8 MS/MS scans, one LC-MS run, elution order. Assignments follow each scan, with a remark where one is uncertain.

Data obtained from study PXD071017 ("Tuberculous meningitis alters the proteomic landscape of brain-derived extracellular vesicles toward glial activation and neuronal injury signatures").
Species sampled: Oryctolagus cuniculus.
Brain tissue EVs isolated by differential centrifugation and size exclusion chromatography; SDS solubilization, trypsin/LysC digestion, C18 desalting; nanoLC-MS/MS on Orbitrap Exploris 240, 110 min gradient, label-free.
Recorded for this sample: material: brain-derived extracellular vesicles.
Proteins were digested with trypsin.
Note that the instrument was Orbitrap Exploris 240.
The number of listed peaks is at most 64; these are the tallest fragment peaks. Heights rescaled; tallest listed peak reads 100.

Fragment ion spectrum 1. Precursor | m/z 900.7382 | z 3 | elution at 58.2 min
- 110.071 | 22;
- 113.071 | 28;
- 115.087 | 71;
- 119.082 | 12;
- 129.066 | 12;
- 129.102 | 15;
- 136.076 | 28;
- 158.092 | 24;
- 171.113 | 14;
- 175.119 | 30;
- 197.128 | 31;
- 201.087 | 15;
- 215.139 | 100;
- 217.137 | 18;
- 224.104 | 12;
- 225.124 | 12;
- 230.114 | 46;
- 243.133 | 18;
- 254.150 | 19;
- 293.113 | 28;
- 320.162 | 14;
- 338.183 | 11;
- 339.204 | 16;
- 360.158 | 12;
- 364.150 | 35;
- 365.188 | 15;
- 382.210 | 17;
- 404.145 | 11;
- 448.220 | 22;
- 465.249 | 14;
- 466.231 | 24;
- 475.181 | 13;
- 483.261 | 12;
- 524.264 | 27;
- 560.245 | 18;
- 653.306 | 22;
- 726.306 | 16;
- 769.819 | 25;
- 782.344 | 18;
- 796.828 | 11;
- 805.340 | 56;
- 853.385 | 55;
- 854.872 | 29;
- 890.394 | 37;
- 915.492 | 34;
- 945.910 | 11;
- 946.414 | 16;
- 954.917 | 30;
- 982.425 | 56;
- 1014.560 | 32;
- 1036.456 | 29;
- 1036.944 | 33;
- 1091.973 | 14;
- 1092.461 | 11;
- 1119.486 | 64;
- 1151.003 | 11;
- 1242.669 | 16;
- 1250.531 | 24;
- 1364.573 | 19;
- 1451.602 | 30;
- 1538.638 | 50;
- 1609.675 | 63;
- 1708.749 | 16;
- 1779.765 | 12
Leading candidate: EIRTQYEAVASSNMHEAEEWYR as its M+1 isotope, probability 0.90; or EIRTQ[+0.9840]YEAVASSNMHEAEEWYR, probability 0.10
Modifications: none
Precursor neutral mass: 2699.193 Da (M+1 peak)
What each peak is, assuming the first: imm H = 110.071, imm Y = 136.076, y1-NH3+ = 158.092, int AV = 171.113, y1+ = 175.119, int EA = 201.087, a2+ = 215.139, b2-H2O+ = 225.124, int TQ = 230.114, b2+ = 243.133, int YE = 293.113, y2+ = 338.183, int YEA = 364.150, b3-NH3+ = 382.210, b4-NH3+ = 483.261, y3+ = 524.264, y8++ = 560.245, y4+ = 653.306, y11++ = 726.306, y12++ = 769.819, y5+ = 782.344, y13-NH3++ = 796.828, y13++ = 805.340, y6+ = 853.385, y14++ = 854.872, y15++ = 890.394, y16-H2O++ = 945.910, y16-NH3++ = 946.414, y16++ = 954.917, y7+ = 982.425, y17++ = 1036.456, y18-NH3++ = 1091.973, y8+ = 1119.486, y19++ = 1151.003, y9+ = 1250.531, y10+ = 1364.573, y11+ = 1451.602, y12+ = 1538.638, y13+ = 1609.675, y14+ = 1708.749, y15+ = 1779.765

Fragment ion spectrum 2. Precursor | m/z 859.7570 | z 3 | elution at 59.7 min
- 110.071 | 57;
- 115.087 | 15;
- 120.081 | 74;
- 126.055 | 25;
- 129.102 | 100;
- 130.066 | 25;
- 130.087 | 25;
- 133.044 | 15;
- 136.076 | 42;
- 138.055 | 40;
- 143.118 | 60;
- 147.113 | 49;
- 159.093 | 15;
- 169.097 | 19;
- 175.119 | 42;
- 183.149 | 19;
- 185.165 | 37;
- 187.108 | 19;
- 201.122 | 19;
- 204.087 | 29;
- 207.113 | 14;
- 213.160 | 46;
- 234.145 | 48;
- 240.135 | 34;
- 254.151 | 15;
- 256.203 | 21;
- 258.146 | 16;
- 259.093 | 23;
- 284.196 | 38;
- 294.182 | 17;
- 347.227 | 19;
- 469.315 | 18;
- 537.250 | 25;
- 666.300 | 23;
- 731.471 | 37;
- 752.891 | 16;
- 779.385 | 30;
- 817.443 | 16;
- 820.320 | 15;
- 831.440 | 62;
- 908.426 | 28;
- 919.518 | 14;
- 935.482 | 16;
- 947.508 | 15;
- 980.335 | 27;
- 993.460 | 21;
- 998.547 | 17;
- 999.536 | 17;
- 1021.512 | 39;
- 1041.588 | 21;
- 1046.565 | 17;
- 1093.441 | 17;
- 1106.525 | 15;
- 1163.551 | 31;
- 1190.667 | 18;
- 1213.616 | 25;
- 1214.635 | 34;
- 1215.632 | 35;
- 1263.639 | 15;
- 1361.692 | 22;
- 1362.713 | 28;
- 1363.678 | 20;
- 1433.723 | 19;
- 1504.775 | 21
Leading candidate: VSAAQEEGVKAENEILELESESSK as its M+1 isotope, probability 0.80; or VSAAQEEGVKAEN[+0.9840]EILELESESSK, probability 0.05
Precursor neutral mass: 2576.249 Da (M+1 peak)
What each peak is, assuming the first: y1-H2O+ = 129.102, y1-NH3+ = 130.087, y1+ = 147.113, b2-H2O+ = 169.097, b2+ = 187.108, y2+ = 234.145, b3-H2O+ = 240.135, b3+ = 258.146, y5+ = 537.250, y6+ = 666.300, y7+ = 779.385, y8+ = 908.426, y9+ = 1021.512, b22-NH3++ = 1163.551, y11+ = 1263.639

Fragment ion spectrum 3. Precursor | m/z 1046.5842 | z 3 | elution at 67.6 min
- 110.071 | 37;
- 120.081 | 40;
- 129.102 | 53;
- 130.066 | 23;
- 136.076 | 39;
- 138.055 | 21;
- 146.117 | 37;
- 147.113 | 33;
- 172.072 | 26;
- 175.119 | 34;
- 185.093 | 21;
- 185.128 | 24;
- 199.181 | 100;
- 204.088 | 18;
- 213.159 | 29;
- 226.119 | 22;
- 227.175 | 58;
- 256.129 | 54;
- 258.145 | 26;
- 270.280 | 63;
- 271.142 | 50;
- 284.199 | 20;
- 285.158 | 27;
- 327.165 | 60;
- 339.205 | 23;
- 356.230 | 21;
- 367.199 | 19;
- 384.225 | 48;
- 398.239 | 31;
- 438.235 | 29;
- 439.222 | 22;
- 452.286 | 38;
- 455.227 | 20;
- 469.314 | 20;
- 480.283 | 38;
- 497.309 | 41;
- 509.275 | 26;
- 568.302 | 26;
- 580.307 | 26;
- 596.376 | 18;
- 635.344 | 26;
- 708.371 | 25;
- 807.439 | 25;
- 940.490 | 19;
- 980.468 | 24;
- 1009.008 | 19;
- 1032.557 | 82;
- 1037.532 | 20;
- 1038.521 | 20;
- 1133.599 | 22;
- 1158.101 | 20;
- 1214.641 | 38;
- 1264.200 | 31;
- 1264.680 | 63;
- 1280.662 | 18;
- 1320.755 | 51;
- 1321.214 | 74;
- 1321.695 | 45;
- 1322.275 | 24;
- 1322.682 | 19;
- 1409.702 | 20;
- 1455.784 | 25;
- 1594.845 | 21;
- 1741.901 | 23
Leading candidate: LLGNVLVIVLSHHFGKEFTPQVQAAYQK as its M+1 isotope, probability 0.99
Modifications: none
Precursor neutral mass: 3136.731 Da (M+1 peak)
What each peak is: imm H = 110.071, imm F = 120.081, y1-H2O+ = 129.102, imm Y = 136.076, y1+ = 147.113, int GN = 172.072, a2+ = 199.181, int VL = 213.159, int PQ = 226.119, b2+ = 227.175, y2-NH3+ = 258.145, int GNV = 271.142, b3+ = 284.199, int LGN = 285.158, int TPQ = 327.165, int LGNV = 384.225, b4+ = 398.239, y3+ = 438.235, a5+ = 469.314, b5-NH3+ = 480.283, b5+ = 497.309, y4+ = 509.275, y5+ = 580.307, y6+ = 708.371, y7+ = 807.439, y9+ = 1032.557, y10+ = 1133.599, y20++ = 1158.101, y21++ = 1214.641, y22++ = 1264.200, y11+ = 1280.662, y12+ = 1409.702, y26++ = 1455.784, y14+ = 1594.845, y15+ = 1741.901

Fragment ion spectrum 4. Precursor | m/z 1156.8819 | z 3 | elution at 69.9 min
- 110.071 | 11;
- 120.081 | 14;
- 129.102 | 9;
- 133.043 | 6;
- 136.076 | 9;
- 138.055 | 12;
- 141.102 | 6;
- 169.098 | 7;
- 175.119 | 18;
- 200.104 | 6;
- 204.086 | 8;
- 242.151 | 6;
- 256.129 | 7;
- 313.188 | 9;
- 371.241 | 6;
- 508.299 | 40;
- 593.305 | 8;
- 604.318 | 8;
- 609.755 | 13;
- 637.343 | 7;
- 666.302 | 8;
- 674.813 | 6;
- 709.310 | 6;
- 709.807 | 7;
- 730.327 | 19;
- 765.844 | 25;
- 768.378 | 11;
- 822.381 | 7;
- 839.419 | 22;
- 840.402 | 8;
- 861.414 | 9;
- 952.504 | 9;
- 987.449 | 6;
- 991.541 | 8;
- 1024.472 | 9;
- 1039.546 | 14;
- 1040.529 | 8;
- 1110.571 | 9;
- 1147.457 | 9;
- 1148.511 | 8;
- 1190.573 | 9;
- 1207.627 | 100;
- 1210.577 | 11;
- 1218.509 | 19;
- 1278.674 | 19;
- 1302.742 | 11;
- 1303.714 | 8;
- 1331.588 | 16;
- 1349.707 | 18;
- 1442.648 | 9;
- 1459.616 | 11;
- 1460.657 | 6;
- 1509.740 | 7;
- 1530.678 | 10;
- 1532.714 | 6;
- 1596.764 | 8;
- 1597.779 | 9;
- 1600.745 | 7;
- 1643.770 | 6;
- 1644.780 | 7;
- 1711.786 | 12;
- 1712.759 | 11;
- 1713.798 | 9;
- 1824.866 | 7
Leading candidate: LDNLHSC[+57.0215]FC[+57.0215]ALQALIDSC[+57.0215]AAPASLAMEPHVR as its M+1 isotope, probability 0.99
Modifications: carbamidomethylation on C7, carbamidomethylation on C9 and carbamidomethylation on C18
Precursor neutral mass: 3467.624 Da (M+1 peak)
What each peak is: imm H = 110.071, imm F = 120.081, imm C(cam) = 133.043, int AP-CO = 141.102, int AP = 169.098, y1+ = 175.119, int QA = 200.104, int LQ = 242.151, int PAS = 256.129, int ALQ = 313.188, y4+ = 508.299, b5+ = 593.305, y11++ = 604.318, b10++ = 609.755, y5+ = 637.343, b11++ = 666.302, b12++ = 730.327, b13++ = 765.844, y6+ = 768.378, b14++ = 822.381, y7+ = 839.419, y8+ = 952.504, b8+ = 987.449, y9+ = 1039.546, y10+ = 1110.571, b9+ = 1147.457, y11+ = 1207.627, b10+ = 1218.509, y12+ = 1278.674, b11+ = 1331.588, y13+ = 1349.707, y14+ = 1509.740, b13+ = 1530.678, y15+ = 1596.764, y15+ isotope = 1597.779, b14+ = 1643.770, b14+ isotope = 1644.780, y16+ = 1711.786, y17+ = 1824.866

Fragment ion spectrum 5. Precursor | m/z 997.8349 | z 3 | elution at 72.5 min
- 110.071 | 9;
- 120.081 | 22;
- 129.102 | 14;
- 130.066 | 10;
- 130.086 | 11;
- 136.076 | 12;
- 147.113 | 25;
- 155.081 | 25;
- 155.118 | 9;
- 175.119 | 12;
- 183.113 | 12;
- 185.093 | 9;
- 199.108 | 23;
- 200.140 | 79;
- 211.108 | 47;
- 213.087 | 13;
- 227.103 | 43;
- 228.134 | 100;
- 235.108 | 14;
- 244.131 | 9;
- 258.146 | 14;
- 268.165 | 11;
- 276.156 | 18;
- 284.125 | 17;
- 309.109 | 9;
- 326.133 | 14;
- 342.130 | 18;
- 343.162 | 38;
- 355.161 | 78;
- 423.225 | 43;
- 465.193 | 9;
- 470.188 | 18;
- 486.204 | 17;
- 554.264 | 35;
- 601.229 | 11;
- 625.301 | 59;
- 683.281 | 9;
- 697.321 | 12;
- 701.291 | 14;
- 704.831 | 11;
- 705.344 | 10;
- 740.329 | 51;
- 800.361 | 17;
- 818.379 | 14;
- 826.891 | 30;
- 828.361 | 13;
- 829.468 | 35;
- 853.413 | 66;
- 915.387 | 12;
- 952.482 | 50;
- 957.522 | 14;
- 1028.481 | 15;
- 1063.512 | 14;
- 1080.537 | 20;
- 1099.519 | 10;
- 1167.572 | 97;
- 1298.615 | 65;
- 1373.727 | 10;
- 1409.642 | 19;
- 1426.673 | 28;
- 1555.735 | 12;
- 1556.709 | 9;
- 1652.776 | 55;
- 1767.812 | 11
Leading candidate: DFPGIYTTISAHQWSETVQPIMEALR as its M+1 isotope, probability 0.60
Precursor neutral mass: 2990.483 Da (M+1 peak)
What each peak is: imm H = 110.071, imm F = 120.081, imm Y = 136.076, y1+ = 175.119, a2+ = 235.108, y7+ = 829.468, y8+ = 957.522, y12+ = 1373.727

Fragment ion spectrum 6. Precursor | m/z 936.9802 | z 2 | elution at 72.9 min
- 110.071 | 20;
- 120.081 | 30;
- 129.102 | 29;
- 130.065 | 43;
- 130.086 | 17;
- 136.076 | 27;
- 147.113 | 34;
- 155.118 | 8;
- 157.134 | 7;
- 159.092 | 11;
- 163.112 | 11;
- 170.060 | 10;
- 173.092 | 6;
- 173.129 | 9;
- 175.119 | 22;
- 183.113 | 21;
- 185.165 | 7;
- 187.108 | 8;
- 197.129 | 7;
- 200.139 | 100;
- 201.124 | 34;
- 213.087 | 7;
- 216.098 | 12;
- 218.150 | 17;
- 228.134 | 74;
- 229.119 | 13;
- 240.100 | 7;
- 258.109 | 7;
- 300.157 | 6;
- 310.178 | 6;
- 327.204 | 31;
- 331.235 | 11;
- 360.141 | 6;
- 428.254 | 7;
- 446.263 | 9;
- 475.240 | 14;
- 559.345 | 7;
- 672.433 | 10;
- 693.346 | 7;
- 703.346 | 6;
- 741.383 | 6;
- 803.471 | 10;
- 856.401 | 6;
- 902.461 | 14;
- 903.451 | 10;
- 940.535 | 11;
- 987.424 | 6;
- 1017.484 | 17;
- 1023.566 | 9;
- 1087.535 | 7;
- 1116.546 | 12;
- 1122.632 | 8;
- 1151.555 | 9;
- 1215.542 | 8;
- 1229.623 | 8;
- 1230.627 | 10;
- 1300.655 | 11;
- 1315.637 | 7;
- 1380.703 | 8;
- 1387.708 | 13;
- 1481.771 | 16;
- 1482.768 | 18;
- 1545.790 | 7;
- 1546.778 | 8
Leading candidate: NLVTEEVM[+15.9949]HMLLDLAK as its M+1 isotope, probability 0.99
Modifications: oxidation on M8
Precursor neutral mass: 1871.946 Da (M+1 peak)
What each peak is: imm H = 110.071, y1-H2O+ = 129.102, y1-NH3+ = 130.086, y1+ = 147.113, a2+ = 200.139, y2-NH3+ = 201.124, y2+ = 218.150, b2+ = 228.134, int EV = 229.119, int DLA = 300.157, b3-NH3+ = 310.178, b3+ = 327.204, y3+ = 331.235, int TEE = 360.141, b4+ = 428.254, y4+ = 446.263, y5+ = 559.345, y6+ = 672.433, y7+ = 803.471, y8+ = 940.535, y9-CH4SO+ = 1023.566, y10-CH4SO+ = 1122.632, y13-CH4SO+ = 1481.771, y13-CH4SO+ isotope = 1482.768, y13+ = 1545.790

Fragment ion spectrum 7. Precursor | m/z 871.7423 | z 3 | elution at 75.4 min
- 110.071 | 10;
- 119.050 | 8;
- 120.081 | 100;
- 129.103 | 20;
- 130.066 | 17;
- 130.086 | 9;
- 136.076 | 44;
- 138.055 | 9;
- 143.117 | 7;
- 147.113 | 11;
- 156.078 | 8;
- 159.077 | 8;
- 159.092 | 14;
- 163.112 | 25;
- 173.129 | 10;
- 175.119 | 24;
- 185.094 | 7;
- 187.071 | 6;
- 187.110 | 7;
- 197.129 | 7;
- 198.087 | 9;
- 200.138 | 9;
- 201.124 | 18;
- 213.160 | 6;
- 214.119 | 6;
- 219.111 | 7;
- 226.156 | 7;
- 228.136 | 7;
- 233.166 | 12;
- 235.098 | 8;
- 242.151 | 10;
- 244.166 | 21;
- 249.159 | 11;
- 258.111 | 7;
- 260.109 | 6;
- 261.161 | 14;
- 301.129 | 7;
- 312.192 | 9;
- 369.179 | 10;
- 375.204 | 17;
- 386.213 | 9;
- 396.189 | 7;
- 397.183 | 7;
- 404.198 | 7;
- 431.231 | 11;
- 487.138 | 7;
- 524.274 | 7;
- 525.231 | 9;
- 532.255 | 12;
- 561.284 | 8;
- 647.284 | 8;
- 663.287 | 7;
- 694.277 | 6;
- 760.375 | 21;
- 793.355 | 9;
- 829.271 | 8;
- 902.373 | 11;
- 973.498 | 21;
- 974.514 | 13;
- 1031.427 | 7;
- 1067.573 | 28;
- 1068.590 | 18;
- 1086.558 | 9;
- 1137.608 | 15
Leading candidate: QEGVATSDNFMQAFLNVLDQC[+57.0215]PK as its M+1 isotope, probability 0.75; or QEGIGTSDNFMQAFLNVLDQC[+57.0215]PK as its M+1 isotope, probability 0.15
Precursor neutral mass: 2612.205 Da (M+1 peak)
What each peak is, assuming the first: imm F = 120.081, y1-H2O+ = 129.103, y1-NH3+ = 130.086, y1+ = 147.113, y2-H2O+ = 226.156, int GVA = 228.136, y2+ = 244.166, b2+ = 258.111, int FLN = 375.204, b4-H2O+ = 396.189, y3+ = 404.198, y4+ = 532.255, y5+ = 647.284, y6+ = 760.375, b9+ = 902.373, y9+ = 1086.558

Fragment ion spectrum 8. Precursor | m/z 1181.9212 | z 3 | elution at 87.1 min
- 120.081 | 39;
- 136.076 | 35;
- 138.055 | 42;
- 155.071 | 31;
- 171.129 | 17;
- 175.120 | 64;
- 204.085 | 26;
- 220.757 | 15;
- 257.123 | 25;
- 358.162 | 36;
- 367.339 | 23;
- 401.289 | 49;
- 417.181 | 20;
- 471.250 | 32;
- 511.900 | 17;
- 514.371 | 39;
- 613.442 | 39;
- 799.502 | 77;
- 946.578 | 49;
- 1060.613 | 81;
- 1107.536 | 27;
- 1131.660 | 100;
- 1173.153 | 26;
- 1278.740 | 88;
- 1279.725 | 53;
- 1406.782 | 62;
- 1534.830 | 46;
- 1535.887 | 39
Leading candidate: SSSPENNFFDDALIDELLQQFANFGEVILIR as its M+2 isotope, probability 0.70; or SSSPEN[+0.9840]NFFDDALIDELLQQFANFGEVILIR as its M+1 isotope, probability 0.10; or SSSPENN[+0.9840]FFDDALIDELLQQFANFGEVILIR as its M+1 isotope, probability 0.10
Precursor neutral mass: 3542.742 Da (M+2 peak)
What each peak is, assuming the first: imm F = 120.081, y1+ = 175.120, int QQ = 257.123, int IDE = 358.162, y3+ = 401.289, int LIDE = 471.250, y4+ = 514.371, y5+ = 613.442, y7+ = 799.502, y8+ = 946.578, y9+ = 1060.613, y10+ = 1131.660, y11+ = 1278.740, y12+ = 1406.782, y13+ = 1534.830